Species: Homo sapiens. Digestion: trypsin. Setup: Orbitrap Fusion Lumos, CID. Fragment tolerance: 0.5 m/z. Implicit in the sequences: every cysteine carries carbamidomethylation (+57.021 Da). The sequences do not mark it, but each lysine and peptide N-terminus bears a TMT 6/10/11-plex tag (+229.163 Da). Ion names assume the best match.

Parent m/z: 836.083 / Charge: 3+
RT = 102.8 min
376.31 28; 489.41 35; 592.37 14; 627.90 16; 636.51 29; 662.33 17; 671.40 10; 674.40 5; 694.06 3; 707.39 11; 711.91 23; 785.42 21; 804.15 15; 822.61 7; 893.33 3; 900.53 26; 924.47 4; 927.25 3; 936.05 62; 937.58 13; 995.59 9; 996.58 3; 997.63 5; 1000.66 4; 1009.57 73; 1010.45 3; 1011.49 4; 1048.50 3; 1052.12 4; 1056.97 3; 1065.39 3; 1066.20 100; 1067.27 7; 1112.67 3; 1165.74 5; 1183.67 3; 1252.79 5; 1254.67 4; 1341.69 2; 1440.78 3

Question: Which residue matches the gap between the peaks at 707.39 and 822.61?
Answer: That is a gap of 115.22, so it matches aspartate (D) (residue mass 115.03).

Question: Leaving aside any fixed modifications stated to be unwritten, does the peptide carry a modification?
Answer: Nope.

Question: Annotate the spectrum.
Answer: y1 at 376.31 | y2 at 489.41 | y3 at 636.51 | y4 at 707.39 | y5 at 822.61 | y6 at 937.58 | y8 at 1165.74 | y9 at 1252.79 | b6 at 924.47 | b7 at 1011.49 | b9 at 1183.67 | b9++ at 592.37 | b10 at 1254.67 | b10++ at 627.90 | b11 at 1341.69 | b11++ at 671.40 | b12 at 1440.78 | b13++ at 785.42 | b15++ at 900.53 | b16++ at 936.05 | b17++ at 1009.57 | b18++ at 1066.20 | y7-H2O at 1048.50 | b12-H2O++ at 711.91 | b17-H2O++ at 1000.66 | b18-H2O++ at 1056.97 | y10++ or b11-H2O++ at 662.33

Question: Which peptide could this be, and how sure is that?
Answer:
  HEADELSGDASVEDDAFIK - 99%

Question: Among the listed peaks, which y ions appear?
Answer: y1, y2, y3, y4, y5, y6, y8 and y9.

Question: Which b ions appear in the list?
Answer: b6, b7, b9, b10, b11, b12, b13, b15, b16, b17 and b18.

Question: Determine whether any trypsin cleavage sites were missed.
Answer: Missed cleavages: none.

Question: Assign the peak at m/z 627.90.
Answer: m/z 627.90 = b10++; the first 10 residues (HEADELSGDA), charge 2+.